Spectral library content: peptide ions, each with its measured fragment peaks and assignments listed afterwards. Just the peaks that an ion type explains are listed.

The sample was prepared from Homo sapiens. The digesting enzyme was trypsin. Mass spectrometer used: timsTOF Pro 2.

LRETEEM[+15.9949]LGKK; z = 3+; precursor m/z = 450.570
258.181:0.10 <y2-17>
270.192:0.09 <b2>
406.123:0.08 <internal-EEM[+15.9949]>
482.267:0.33 <b4-18>
500.273:0.15 <b4>
528.347:0.12 <y5-64>
592.339:0.22 <y5>
601.326:0.17 <a5>
618.804:0.10 <y10^2>
629.325:1.00 <b5>
721.388:0.22 <y6>
758.364:0.72 <b6>
905.418:0.40 <b7>
Probability correct: 0.98